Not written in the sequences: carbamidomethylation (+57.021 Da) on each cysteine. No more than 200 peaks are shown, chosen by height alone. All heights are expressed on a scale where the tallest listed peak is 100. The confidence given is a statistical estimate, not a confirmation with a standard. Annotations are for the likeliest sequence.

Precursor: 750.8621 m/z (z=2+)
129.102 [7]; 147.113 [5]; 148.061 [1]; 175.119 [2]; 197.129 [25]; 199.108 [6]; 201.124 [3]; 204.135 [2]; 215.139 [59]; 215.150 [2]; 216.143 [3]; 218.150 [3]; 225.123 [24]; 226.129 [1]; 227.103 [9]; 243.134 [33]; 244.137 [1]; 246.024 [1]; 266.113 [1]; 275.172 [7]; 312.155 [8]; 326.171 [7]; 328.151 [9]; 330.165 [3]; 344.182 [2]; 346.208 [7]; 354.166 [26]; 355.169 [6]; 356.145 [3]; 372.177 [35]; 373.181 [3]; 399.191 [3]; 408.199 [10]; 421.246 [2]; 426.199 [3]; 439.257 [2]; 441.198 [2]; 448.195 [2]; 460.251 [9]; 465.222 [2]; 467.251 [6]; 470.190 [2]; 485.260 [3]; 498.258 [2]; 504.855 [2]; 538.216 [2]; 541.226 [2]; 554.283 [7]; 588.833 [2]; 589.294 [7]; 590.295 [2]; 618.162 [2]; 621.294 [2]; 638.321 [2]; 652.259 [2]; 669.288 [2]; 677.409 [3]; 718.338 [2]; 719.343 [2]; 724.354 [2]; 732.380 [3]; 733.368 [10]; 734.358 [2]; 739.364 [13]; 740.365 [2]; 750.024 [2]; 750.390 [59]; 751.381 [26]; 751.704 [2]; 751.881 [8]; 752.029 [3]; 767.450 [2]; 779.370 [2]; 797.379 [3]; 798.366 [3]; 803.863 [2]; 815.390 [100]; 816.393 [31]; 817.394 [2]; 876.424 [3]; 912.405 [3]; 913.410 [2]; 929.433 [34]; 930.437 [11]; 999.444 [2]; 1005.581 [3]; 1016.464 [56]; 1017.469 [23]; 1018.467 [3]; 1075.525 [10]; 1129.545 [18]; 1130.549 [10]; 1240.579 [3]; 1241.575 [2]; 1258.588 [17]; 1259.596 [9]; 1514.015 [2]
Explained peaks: 815.39 -> y8 | 215.14 -> a2 | 1016.46 -> y10 | 372.18 -> b3 | 929.43 -> y9 | 243.13 -> b2 | 816.39 -> y8 M+1 | 354.17 -> b3-H2O | 225.12 -> b2-H2O | 1017.47 -> y10 M+1 | 1129.55 -> y11 | 1258.59 -> y12 | 930.44 -> y9 M+1 | 408.20 -> y8²⁺ | 1130.55 -> y11 M+1 | 1259.60 -> y12 M+1 | 460.25 -> y5 | 227.10 -> internal PE | 312.16 -> internal ELS-H2O | 346.21 -> y4 | 589.29 -> y6 | 129.10 -> y1-H2O | 275.17 -> y3 | 554.28 -> b5-H2O | 355.17 -> b3-H2O M+1 | 467.25 -> b4-H2O | 199.11 -> internal PE-CO | 147.11 -> y1 | 797.38 -> y8-H2O | 399.19 -> y8-H2O²⁺ | 356.15 -> internal PEE | 373.18 -> b3 M+1 | 201.12 -> y2-NH3 | 1018.47 -> y10 M+2 | 485.26 -> b4 | 1240.58 -> y12-H2O | 912.41 -> y9-NH3 | 330.17 -> internal ELS | 216.14 -> a2 M+1 | 798.37 -> y8-NH3 | 218.15 -> y2 | 999.44 -> y10-NH3 | 718.34 -> y7 | 541.23 -> internal PEENA | 465.22 -> y9²⁺ | 470.19 -> internal NPEE | 817.39 -> y8 M+2 | 590.30 -> y6 M+1 | 1241.58 -> y12-H2O M+1 | 913.41 -> y9-NH3 M+1 | 344.18 -> a3 | 719.34 -> y7 M+1 | 244.14 -> b2 M+1 | 226.13 -> b2-H2O M+1
Best hit: EIELSNPEENAGAK (confidence 99%)
Share of listed intensity explained: 73%
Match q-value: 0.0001
Taxon: Synechocystis sp.
Order not fixed by the main ion series: E1-I2

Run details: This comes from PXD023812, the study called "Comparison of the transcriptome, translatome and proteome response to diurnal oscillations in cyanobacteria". In terms of species, the sample is from Synechocystis sp. PCC 6803 substr. GT-I. Experimental condition: strain: PCC 6803 substrain GT-I; material: cells; medium: BG-11; setting: turbidostat photobioreactor, artificial day-night light regime, 7% CO2. Digestion of the proteins employed trypsin. Setup: Q Exactive HF, HCD.